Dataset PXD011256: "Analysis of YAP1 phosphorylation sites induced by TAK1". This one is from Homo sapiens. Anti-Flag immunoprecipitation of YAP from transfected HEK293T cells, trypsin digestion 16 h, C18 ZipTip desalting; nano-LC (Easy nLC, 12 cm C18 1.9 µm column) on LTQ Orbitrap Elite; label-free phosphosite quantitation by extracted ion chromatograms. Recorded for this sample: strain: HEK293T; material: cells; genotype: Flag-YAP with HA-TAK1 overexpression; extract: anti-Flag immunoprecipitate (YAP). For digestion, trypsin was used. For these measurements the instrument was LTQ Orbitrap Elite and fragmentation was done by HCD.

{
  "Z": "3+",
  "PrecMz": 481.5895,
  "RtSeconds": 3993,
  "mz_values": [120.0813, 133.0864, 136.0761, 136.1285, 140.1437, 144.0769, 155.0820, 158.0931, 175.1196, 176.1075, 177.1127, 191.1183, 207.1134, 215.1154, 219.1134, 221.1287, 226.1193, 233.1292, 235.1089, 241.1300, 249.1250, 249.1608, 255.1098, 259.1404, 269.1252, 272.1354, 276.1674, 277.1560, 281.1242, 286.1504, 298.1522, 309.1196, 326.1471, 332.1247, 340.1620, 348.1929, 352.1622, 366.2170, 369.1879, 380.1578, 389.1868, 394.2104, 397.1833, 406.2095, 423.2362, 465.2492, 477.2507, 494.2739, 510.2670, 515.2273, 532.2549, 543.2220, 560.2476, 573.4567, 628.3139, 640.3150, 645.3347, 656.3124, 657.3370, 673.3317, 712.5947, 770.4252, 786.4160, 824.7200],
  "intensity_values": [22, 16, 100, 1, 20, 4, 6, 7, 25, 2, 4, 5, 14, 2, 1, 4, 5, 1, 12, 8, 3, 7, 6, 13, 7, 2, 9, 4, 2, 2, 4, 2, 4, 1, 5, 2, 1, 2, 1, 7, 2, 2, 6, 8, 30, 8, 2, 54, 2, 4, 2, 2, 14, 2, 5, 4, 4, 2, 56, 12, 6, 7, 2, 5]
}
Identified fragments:
- y1, 175.1196
- y2, 276.1674
- y3, 423.2362
- y4, 494.2739
- y5, 657.3370
- y6, 770.4252
- b3, 255.1098
- b4, 326.1471
- b5, 397.1833
- b6, 560.2476
- b7, 673.3317
- b8, 786.4160
- y1-NH3, 158.0931
- y2-NH3, 259.1404
- y3-NH3, 406.2095
- y4-NH3, 477.2507
- y5-NH3, 640.3150
- b4-NH3, 309.1196
- b5-NH3, 380.1578
- b6-NH3, 543.2220
- a2, 144.0769
- a4, 298.1522
- a5, 369.1879
- a6, 532.2549
- a7, 645.3347
- internal-T[-18.0106]A, 155.0820
- internal-AF-CO, 191.1183
- internal-AY-CO, 207.1134
- internal-AF, 219.1134
- internal-FT-CO, 221.1287
- internal-T[-18.0106]AA, 226.1193
- internal-AY, 235.1089
- internal-FT, 249.1250
- internal-YL-CO, 249.1608
- internal-NT[-18.0106]A, 269.1252
- internal-YL, 277.1560
- internal-NT[-18.0106]AA, 340.1620
- internal-AYL, 348.1929
- imm F, 120.0813
- imm Y, 136.0761
Potential peptides:
1) GNT[-18.0106]AAYLLYAFTR	80%
Neutral mass: 1441.747 Da